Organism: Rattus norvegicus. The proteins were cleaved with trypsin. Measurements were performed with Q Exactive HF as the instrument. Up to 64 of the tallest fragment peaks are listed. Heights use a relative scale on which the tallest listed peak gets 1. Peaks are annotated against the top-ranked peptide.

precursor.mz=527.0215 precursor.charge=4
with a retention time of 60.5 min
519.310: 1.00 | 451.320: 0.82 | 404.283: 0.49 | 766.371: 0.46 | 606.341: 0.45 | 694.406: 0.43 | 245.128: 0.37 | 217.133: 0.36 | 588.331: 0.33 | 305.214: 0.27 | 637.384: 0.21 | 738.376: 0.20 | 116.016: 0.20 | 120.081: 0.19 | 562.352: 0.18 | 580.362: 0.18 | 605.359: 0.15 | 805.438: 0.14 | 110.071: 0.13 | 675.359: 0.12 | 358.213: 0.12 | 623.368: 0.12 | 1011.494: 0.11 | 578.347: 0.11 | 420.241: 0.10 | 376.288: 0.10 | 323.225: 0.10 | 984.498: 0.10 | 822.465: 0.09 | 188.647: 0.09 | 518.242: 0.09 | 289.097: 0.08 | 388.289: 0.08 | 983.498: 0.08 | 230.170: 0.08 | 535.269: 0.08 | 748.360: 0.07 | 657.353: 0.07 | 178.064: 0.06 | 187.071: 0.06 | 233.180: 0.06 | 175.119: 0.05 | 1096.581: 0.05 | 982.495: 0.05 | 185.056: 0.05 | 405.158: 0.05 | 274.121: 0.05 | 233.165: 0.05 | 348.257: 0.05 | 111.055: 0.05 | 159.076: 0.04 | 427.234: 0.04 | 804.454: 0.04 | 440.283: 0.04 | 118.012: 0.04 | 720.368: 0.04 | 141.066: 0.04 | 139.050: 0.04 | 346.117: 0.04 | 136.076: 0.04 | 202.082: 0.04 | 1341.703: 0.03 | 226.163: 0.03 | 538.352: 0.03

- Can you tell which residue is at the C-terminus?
  Lysine, written K.

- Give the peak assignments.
  519.310 [b2]; 451.320 [y1]; 404.283 [b1]; 766.371 [b4]; 606.341 [b3]; 694.406 [y4]; 245.128 [PF internal]; 217.133 [PF-CO internal]; 588.331 [b3-H2O]; 305.214 [whole tag]; 637.384 [y3]; 738.376 [a4]; 120.081 [imm(F)]; 562.352 [y2-H2O]; 580.362 [y2]; 805.438 [y5-NH3]; 358.213 [PFI internal]; 578.347 [a3]; 376.288 [a1]; 822.465 [y5]; 518.242 [C[Carbamidomethyl]PFI internal]; 289.097 [C[Carbamidomethyl]Q internal]; 748.360 [b4-H2O]; 187.071 [GE internal]; 982.495 [y6]; 405.158 [C[Carbamidomethyl]PF internal]; 274.121 [IC[Carbamidomethyl] internal]; 159.076 [GE-CO internal]; 804.454 [y5-H2O]; 346.117 [C[Carbamidomethyl]QG internal]; 226.163 [y1(2+)]

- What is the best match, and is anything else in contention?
  [TMTpro]-VDSC[Carbamidomethyl]PFIC[Carbamidomethyl]QGGEK[TMTpro], probability 0.99